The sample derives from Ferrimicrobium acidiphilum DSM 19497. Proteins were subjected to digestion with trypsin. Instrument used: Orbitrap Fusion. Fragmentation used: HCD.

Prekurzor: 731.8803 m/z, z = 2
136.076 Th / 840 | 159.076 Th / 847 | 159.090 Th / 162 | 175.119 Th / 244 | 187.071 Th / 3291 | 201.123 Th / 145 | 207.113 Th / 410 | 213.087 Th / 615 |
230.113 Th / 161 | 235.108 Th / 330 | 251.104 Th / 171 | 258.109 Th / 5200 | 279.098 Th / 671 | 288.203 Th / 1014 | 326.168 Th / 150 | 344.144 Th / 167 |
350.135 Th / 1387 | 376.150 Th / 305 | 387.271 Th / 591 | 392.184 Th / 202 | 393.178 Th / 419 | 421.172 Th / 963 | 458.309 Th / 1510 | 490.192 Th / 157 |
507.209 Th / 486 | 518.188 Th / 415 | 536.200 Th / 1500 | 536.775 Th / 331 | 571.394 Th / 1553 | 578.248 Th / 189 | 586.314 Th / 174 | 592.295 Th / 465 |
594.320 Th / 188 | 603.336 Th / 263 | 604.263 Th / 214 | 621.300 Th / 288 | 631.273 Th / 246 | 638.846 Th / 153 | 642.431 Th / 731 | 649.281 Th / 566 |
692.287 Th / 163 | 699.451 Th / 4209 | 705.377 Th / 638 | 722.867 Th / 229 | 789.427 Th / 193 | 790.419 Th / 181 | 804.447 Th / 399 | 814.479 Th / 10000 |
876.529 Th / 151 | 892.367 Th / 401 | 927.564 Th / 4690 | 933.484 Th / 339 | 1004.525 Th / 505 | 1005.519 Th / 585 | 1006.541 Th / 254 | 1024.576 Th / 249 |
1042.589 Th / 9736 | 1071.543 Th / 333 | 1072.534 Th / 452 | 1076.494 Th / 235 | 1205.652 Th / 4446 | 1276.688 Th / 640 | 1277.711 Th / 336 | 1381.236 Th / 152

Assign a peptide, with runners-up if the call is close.
DAAYDIDGAIAVLR
Estimated probability: 99%

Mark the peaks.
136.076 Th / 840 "Y immonium" | 159.076 Th / 847 "a2" | 159.090 Th / 162 "none" | 175.119 Th / 244 "y1" | 187.071 Th / 3291 "b2" | 201.123 Th / 145 "none" | 207.113 Th / 410 "int AY-CO" | 213.087 Th / 615 "none" |
230.113 Th / 161 "a3" | 235.108 Th / 330 "int AY" | 251.104 Th / 171 "int YD-CO" | 258.109 Th / 5200 "b3" | 279.098 Th / 671 "int YD" | 288.203 Th / 1014 "y2" | 326.168 Th / 150 "none" | 344.144 Th / 167 "int DID" |
350.135 Th / 1387 "int AYD" | 376.150 Th / 305 "none" | 387.271 Th / 591 "y3" | 392.184 Th / 202 "int YDI" | 393.178 Th / 419 "a4" | 421.172 Th / 963 "b4" | 458.309 Th / 1510 "y4" | 490.192 Th / 157 "none" |
507.209 Th / 486 "int YDID" | 518.188 Th / 415 "b5-H2O" | 536.200 Th / 1500 "b5" | 536.775 Th / 331 "none" | 571.394 Th / 1553 "y5" | 578.248 Th / 189 "none" | 586.314 Th / 174 "none" | 592.295 Th / 465 "none" |
594.320 Th / 188 "y11-H2O++" | 603.336 Th / 263 "y11++" | 604.263 Th / 214 "none" | 621.300 Th / 288 "none" | 631.273 Th / 246 "b6-H2O" | 638.846 Th / 153 "y12++" | 642.431 Th / 731 "y6" | 649.281 Th / 566 "b6" |
692.287 Th / 163 "none" | 699.451 Th / 4209 "y7" | 705.377 Th / 638 "none" | 722.867 Th / 229 "none" | 789.427 Th / 193 "none" | 790.419 Th / 181 "none" | 804.447 Th / 399 "none" | 814.479 Th / 10000 "y8" |
876.529 Th / 151 "none" | 892.367 Th / 401 "b9" | 927.564 Th / 4690 "y9" | 933.484 Th / 339 "none" | 1004.525 Th / 505 "none" | 1005.519 Th / 585 "none" | 1006.541 Th / 254 "none" | 1024.576 Th / 249 "y10-H2O" |
1042.589 Th / 9736 "y10" | 1071.543 Th / 333 "none" | 1072.534 Th / 452 "none" | 1076.494 Th / 235 "b11" | 1205.652 Th / 4446 "y11" | 1276.688 Th / 640 "y12" | 1277.711 Th / 336 "none" | 1381.236 Th / 152 "none"

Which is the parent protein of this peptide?
3,4-dehydroadipyl-CoA semialdehyde dehydrogenase (boxD, A0A0D8FS84), residues 96 to 109.